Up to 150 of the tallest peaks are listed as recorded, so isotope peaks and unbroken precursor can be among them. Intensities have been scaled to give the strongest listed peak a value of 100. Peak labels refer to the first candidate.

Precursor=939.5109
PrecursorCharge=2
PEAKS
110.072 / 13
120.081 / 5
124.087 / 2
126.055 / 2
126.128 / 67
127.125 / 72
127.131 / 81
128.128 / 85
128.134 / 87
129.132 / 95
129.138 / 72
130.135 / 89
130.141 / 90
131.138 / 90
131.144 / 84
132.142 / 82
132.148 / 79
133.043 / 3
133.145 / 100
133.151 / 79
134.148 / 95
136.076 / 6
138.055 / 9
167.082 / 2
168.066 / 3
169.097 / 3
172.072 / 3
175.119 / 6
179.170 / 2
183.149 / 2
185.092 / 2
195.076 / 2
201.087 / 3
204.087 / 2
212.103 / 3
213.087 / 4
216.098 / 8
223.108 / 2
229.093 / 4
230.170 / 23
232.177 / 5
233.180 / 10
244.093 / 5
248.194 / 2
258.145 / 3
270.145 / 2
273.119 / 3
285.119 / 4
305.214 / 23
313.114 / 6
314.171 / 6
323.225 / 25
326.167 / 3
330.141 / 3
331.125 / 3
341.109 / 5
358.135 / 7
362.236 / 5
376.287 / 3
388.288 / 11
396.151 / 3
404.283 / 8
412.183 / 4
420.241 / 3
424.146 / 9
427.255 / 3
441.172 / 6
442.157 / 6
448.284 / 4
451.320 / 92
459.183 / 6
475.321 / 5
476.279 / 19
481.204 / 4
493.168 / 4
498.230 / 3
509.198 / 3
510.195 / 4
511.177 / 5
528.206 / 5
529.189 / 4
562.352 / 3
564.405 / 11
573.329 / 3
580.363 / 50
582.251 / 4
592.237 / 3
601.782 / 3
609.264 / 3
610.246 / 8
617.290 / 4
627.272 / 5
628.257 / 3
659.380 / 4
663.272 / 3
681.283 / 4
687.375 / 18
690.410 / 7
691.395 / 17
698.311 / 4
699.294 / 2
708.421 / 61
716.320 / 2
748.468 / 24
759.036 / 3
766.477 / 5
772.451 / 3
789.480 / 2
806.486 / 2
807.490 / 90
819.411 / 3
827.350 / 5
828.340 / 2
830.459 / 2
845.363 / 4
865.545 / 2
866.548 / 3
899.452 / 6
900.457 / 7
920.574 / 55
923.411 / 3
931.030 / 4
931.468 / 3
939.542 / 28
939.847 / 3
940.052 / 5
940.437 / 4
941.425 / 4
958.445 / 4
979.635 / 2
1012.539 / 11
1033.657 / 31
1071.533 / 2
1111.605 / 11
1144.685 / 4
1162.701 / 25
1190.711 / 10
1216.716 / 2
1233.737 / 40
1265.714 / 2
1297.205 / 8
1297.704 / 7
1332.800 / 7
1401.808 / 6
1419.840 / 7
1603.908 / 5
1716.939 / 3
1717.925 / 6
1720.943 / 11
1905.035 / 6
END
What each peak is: 451.320 [y1 +K(tmtpro)], 580.363 [y2 +E], 708.421 [y3 +Q], 807.490 [y4 +V], 920.574 [y5 +I], 1033.657 [y6 +L], 1162.701 [y7 +E], 1233.737 [y8 +A], 1332.800 [y9 +V], 1419.840 [y10 +S], 216.098 [b2 +TN], 273.119 [b3 +G], 330.141 [b4 +G], 459.183 [b5 +E], 716.320 [b8 +SVA], 845.363 [b9 +E], 958.445 [b10 +L], 1071.533 [b11 +I], 562.352 [y2-H2O], 690.410 [y3-H2O], 691.395 [y3-NH3], 789.480 [y4-H2O], 1144.685 [y7-H2O], 1216.716 [y8-NH3], 313.114 [b4-NH3], 441.172 [b5-H2O], 442.157 [b5-NH3], 528.206 [b6-H2O], 529.189 [b6-NH3], 627.272 [b7-H2O], 628.257 [b7-NH3], 698.311 [b8-H2O], 699.294 [b8-NH3], 827.350 [b9-H2O], 828.340 [b9-NH3], 941.425 [b10-NH3], 172.072 [int NG], 201.087 [int AE], 229.093 [int NGG], 244.093 [int GGE], 258.145 [int SVA], 314.171 [int AEL], 331.125 [int GGES], 358.135 [int NGGE], 427.255 [int AELI], 305.214 [tag ion], 126.128 [reporter], 127.125 [reporter], 127.131 [reporter], 128.128 [reporter], 128.134 [reporter], 129.132 [reporter], 129.138 [reporter], 130.135 [reporter], 130.141 [reporter], 131.138 [reporter], 131.144 [reporter], 132.142 [reporter], 132.148 [reporter], 133.145 [reporter], 133.151 [reporter], 134.148 [reporter]
Interpretation: TNGGESVAELIVQEK(tmtpro)
Posterior probability: 0.99
Other possibilities: none
Mods: a TMTpro tag on K15
Elemental formula: C74[13C]7H137N19[15N]2O29
Theoretical neutral mass: 1877.0067 Da
Share of listed intensity explained: 79%
Cleavages seen: 13 of 14
Protein: Myosin-binding protein C, cardiac-type-like (LOC103067958, A0A9F2R9T7)
Protein positions: 537-551
Observed mass: 1877.007 Da
Stretches of unproven order: T1-N2

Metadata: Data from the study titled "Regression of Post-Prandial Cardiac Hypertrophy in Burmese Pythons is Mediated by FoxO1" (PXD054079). This one is from Python bivittatus. The sample: material: heart ventricle tissue; mixed: pooled feeding timepoints (TMT multiplex). The digesting enzyme was trypsin. MS/MS acquired on Q Exactive HF-X. Fragment m/z values are singly charged equivalents where a charge could be assigned, and as recorded otherwise.